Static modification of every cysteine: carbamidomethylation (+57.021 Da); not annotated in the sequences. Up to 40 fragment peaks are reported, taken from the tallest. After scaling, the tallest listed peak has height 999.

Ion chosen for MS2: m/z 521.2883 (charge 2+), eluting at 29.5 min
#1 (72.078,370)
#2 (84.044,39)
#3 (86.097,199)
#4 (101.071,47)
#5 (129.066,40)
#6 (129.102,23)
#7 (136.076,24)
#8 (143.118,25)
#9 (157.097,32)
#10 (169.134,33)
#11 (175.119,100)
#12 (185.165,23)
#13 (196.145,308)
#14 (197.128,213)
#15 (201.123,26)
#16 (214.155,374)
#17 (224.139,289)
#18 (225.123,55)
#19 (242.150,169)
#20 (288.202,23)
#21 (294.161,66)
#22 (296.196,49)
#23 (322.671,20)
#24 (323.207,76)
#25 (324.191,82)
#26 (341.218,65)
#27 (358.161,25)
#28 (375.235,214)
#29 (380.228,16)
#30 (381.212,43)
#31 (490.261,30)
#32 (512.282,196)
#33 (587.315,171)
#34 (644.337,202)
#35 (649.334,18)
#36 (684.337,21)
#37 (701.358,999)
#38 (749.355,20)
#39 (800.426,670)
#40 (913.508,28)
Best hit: QLVGGPDSLR (secure)
PTMs: none
Calculated mass: 1040.5615 Da
Mass error: +0.6 ppm
Intensity explained: 79%
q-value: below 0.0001
Protein match: HAD-superfamily subfamily IIA hydrolase (SMACR_02898, A0A8S8ZH36)
Location: 160-169
Protein's organism: Sordaria macrospora
Residues the ladder does not order: none
What each peak is: 84.044 imm. Q-NH3 | 86.097 imm. L/I | 101.071 a1 | 129.102 int VG-CO | 157.097 int VG | 175.119 y1 | 201.123 int SL | 214.155 a2 | 224.139 b2-H2O | 225.123 b2-NH3 | 242.150 b2 | 288.202 y2 | 294.161 y5²⁺ | 322.671 y6²⁺ | 323.207 b3-H2O | 324.191 b3-NH3 | 341.218 b3 | 375.235 y3 | 380.228 b4-H2O | 381.212 b4-NH3 | 490.261 y4 | 512.282 precursor-H2O²⁺ | 587.315 y5 | 644.337 y6 | 649.334 b7-H2O | 684.337 y7-NH3 | 701.358 y7 | 800.426 y8 | 913.508 y9

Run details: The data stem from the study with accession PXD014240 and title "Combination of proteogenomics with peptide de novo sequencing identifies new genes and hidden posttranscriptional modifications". Derived from Sordaria macrospora. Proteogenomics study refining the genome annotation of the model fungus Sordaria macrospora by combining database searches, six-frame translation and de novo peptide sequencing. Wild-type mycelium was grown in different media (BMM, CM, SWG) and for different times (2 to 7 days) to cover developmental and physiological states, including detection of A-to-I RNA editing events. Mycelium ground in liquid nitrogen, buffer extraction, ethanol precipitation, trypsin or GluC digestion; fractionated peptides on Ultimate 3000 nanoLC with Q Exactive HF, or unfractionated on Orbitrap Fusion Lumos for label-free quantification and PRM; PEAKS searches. Sample details: strain: R19027 (wild type); genotype: wild type; genome: PRJNA391581; material: mycelium; time: 7 days; medium: BMM liquid medium; method: trypsin digestion, pH 8. Protease: trypsin.